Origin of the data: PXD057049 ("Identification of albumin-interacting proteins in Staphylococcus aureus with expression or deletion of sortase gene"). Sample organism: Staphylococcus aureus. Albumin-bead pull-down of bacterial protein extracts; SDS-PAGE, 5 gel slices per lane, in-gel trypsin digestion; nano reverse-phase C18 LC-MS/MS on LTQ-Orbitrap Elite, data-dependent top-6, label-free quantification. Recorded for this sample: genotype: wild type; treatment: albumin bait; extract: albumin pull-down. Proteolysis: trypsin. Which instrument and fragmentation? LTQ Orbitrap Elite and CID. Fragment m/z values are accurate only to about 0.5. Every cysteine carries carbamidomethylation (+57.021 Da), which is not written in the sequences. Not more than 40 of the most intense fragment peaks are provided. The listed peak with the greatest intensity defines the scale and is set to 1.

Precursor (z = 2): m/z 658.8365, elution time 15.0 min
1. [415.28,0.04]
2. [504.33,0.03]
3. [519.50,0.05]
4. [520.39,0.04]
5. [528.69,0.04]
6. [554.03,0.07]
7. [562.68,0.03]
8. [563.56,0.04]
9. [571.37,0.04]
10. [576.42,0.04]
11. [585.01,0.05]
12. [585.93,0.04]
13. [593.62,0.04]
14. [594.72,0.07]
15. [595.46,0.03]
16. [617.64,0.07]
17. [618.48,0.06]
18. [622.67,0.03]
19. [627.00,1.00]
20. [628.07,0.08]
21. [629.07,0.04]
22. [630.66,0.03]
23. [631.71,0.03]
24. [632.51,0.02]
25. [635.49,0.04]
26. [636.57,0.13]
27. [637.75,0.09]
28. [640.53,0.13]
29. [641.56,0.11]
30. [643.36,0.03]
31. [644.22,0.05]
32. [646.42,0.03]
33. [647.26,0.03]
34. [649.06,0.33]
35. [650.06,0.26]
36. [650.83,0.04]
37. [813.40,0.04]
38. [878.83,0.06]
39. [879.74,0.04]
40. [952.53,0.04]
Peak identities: y6 813.40, b4 504.33, b7 952.53, b5-NH3 643.36
Call: FLKDRYEAM[Oxidation]K, probability 99%
Precursor mass error: -0.8 ppm
Matched intensity: 4%
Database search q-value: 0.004
Source protein: Probable malate:quinone oxidoreductase 2 (mqo2, P65424)
Protein's organism: Staphylococcus aureus